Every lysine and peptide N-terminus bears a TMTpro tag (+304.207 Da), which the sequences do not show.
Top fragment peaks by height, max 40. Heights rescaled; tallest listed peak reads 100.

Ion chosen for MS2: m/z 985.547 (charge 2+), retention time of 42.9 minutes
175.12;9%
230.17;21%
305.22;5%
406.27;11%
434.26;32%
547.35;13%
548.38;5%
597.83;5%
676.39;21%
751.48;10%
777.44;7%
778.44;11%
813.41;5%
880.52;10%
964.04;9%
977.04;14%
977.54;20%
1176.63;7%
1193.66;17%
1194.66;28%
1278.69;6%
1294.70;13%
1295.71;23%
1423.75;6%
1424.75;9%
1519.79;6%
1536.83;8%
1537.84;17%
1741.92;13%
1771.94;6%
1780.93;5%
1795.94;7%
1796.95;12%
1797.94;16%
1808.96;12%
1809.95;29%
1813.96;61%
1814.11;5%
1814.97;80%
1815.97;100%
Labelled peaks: b1 at 434.26, b3 at 676.39, p-NH3^2+ M+1 at 977.54, y8 at 1193.66, p-NH3^2+ at 977.04, y9 at 1294.70, b2 at 547.35, a1 at 406.27, y5 at 880.52, y4 at 751.48, y10 M+1 at 1424.75, y1 at 175.12, y11 at 1536.83, b4 at 777.44, y8-NH3 at 1176.63, y10 at 1423.75, tag ion at 305.22
Plausible peptides:
1. ELETPSEEKSGR (0.99)
Formula: C71[13C]14H142N18[15N]4O30
Calculated mass: 1969.0613 Da
Cleavages seen: 7 of 11
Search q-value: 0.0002
Precursor neutral mass: 1969.079 Da
Residues the ladder does not order: P5-E7, K9-G11

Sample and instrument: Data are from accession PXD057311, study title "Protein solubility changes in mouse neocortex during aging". The sample derives from Mus musculus. Recorded for this sample: run type: fraction series; material: neocortex; fraction: basic pH fraction 42. The proteins had been digested by trypsin. The spectra come from Orbitrap Exploris 480, and fragmentation was by HCD.